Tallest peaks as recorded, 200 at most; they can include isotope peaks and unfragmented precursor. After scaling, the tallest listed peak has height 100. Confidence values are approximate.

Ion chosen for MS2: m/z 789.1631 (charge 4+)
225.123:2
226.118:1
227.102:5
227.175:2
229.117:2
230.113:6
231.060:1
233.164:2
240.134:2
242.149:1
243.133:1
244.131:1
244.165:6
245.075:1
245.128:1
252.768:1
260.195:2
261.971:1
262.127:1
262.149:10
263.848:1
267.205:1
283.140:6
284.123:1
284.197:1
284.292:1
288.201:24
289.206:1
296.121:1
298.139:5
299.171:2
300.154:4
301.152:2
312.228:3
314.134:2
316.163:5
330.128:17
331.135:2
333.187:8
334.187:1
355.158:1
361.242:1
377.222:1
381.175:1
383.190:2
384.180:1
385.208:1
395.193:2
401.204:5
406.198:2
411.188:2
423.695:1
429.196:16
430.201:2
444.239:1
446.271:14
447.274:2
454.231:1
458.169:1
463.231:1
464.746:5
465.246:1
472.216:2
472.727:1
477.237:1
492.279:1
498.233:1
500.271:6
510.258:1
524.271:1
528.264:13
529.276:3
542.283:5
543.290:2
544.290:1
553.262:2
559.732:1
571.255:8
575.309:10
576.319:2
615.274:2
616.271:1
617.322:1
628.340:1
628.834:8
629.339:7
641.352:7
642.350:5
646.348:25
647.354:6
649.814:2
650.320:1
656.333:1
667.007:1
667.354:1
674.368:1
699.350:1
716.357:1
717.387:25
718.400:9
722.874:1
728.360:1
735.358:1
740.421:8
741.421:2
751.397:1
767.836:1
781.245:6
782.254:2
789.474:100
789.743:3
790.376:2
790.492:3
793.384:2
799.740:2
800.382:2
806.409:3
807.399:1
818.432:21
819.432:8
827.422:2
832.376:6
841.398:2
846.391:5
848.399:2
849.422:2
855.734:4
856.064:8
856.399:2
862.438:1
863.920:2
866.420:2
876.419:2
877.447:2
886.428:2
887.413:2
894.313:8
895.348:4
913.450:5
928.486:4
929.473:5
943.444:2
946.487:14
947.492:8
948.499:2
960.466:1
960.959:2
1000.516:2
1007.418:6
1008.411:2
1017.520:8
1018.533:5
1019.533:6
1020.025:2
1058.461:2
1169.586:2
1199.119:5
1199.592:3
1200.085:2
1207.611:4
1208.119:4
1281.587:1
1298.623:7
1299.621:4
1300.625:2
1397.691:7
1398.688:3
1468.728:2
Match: VIVN[Deamidated]DVVPESVSALKNDGAEVAQTAAELASR (85%)
Share of listed intensity explained: 45%; Backbone bonds with an ion: 14 of 30; Protein: 3-hydroxyisobutyrate dehydrogenase, mitochondrial (TRIADDRAFT_50898, B3S8J7); Protein positions: 16-46; Order taken from the database: V1-V3, N4-D5, P8-E20, S30-R31
Fragment annotation:
225.123  internal EL-H2O
227.102  internal PE
229.117  internal EV
230.113  internal QT
231.060  internal N[Deamidated]D
243.133  internal EL
245.128  y2-NH3
262.149  y2
283.140  internal AQT-H2O
296.121  internal PES-H2O
299.171  internal VAQ
300.154  internal AEV
301.152  internal AQT
312.228  b3
314.134  internal PES
316.163  y3-NH3
330.128  internal VN[Deamidated]D
331.135  internal VN[Deamidated]D M+1
333.187  y3
334.187  y3 M+1
385.208  internal AAEL
401.204  y8-NH3^2+
429.196  internal VN[Deamidated]DV
430.201  internal VN[Deamidated]DV M+1
446.271  y4
447.274  y4 M+1
464.746  y9-H2O^2+
465.246  y9-H2O^2+ M+1
500.271  y10-H2O^2+
524.271  b5-H2O
542.283  b5
543.290  b5 M+1
544.290  b5 M+2
575.309  y5
628.340  y6-H2O
641.352  b6
642.350  b6 M+1
646.348  y6
647.354  y6 M+1
717.387  y7
740.421  b7
741.421  b7 M+1
793.384  y16-NH3^2+
818.432  y8
819.432  y8 M+1
928.486  y9-H2O
929.473  y9-NH3
946.487  y9
947.492  y9 M+1
948.499  y9 M+2
1000.516  y10-NH3
1017.520  y10
1019.533  b20^2+
1199.119  y24-NH3^2+
1207.611  y24^2+
1208.119  y24^2+ M+1

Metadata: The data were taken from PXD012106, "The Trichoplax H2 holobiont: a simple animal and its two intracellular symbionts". The sample originates from Trichoplax sp. H2. Conditions of this sample: material: whole animals. Proteins were subjected to digestion with trypsin. Spectra from Q Exactive, fragmentation method HCD.